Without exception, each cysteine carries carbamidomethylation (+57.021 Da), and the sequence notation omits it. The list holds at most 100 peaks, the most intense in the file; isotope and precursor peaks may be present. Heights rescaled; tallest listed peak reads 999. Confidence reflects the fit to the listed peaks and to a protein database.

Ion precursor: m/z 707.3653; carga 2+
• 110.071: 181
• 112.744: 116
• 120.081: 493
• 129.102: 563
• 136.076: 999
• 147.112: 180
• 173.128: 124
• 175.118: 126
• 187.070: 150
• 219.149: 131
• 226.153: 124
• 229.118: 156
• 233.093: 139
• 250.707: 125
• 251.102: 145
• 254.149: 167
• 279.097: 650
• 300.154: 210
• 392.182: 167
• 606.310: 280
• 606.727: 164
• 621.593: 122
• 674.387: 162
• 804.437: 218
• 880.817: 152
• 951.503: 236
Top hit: YDLAFVVASQ(deam)ATK
Probability: 90%
PTMs: deamidation on Q10
Elemental formula: C65H100N14O21
Theoretical neutral mass: 1412.7187 Da
Share of listed intensity explained: 68%
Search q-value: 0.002
Protein: IgGFc-binding protein (FCGBP, Q9Y6R7)
Position in protein: 263-275
Neutral mass: 1412.716 Da
Interpreted peaks: 120.08 = imm F | 129.10 = y1-H2O | 136.08 = imm Y | 147.11 = y1 | 229.12 = DL internal | 251.10 = a2 | 279.10 = b2 | 300.15 = DLA internal | 392.18 = b3 | 606.31 = y6 | 804.44 = y8 | 951.50 = y9

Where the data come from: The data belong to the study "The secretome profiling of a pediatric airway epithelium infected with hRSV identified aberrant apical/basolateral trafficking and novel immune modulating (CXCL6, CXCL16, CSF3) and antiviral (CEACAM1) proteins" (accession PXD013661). The sample material stems from Homo sapiens. TCA/acetone precipitation, RapiGest, reduction/alkylation, trypsin digestion, C18 stage-tip desalting; nanoLC (C18, 90 min gradient) on Q Exactive, data-dependent HCD, label-free. Sample details: material: well-differentiated pediatric bronchial epithelial cell culture secretome; time: 96 hours post-infection. Enzyme used for proteolysis: trypsin. Instrument: Q Exactive; fragmentation: HCD.